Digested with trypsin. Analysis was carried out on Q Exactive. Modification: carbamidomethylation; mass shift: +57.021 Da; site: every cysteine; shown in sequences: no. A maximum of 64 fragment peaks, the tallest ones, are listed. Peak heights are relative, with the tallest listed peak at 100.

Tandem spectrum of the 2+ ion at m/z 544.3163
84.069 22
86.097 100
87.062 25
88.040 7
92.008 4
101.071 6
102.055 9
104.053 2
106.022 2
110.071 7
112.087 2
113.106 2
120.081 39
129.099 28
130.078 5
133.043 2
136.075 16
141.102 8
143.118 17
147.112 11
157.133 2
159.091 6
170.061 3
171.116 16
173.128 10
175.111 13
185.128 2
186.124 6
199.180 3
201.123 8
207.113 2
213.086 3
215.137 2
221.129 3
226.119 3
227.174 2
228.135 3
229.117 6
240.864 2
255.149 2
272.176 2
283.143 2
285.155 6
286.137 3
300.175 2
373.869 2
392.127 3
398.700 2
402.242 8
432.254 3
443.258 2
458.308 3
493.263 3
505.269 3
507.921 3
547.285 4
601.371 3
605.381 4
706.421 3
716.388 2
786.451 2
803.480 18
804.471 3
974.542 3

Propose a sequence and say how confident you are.
LGNPTFALVR, probability 99%

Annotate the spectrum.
[(86.10, "Imm-L/I"), (112.09, "Imm-R-NH3"), (120.08, "Imm-F"), (143.12, "a2"), (157.13, "int AL-CO"), (171.12, "b2"), (185.13, "int AL"), (285.16, "b3"), (402.24, "y7++"), (458.31, "y4"), (605.38, "y5"), (706.42, "y6"), (786.45, "y7-NH3"), (803.48, "y7"), (974.54, "y9")]

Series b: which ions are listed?
b2 and b3.

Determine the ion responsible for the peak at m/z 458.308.
The peak at m/z 458.308 belongs to y4, i.e. the last 4 residues (ALVR), charge 1+.

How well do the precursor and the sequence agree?
Theoretical m/z 544.3166; mass error -0.5 ppm.